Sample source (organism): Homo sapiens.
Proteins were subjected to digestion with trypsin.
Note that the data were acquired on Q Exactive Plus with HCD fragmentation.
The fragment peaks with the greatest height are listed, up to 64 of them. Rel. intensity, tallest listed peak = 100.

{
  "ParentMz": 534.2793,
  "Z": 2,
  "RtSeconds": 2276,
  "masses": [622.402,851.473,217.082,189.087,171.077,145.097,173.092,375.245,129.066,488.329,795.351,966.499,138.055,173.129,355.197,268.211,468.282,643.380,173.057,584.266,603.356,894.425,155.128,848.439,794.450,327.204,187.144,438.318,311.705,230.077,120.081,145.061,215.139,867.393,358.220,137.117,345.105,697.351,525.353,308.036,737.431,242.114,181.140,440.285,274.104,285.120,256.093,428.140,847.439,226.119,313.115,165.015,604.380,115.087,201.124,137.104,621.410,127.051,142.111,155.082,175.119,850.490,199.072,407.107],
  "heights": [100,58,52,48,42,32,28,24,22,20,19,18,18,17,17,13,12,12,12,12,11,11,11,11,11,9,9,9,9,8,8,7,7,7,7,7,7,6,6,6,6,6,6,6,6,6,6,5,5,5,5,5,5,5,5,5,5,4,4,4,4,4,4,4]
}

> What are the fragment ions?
[(622.402, "y6"), (851.473, "y9"), (217.082, "b2"), (189.087, "a2"), (966.499, "y10"), (355.197, "internal-PSGL"), (268.211, "y2"), (468.282, "internal-PSGLL"), (173.057, "internal-DG"), (155.128, "y1"), (794.450, "y8"), (438.318, "y4"), (311.705, "y6 2+"), (230.077, "internal-DGG"), (145.061, "internal-SG"), (137.117, "y1-H2O"), (345.105, "internal-DGGD"), (525.353, "y5"), (737.431, "y7"), (242.114, "internal-PSG"), (274.104, "b3"), (256.093, "b3-H2O"), (428.140, "b5-H2O"), (313.115, "b4-H2O"), (127.051, "internal-SG-H2O"), (199.072, "b2-H2O")]

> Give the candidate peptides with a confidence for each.
TDGGDPSGLLK(+8)
Confidence in the match: 0.99

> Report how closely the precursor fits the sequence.
The calculated m/z is 534.2766, so the error is +5.1 ppm.

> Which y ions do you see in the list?
y1, y2, y4, y5, y6, y7, y8, y9 and y10.

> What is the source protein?
5-aminolevulinate synthase, non-specific, mitochondrial (ALAS1, P13196), residues 158 to 168.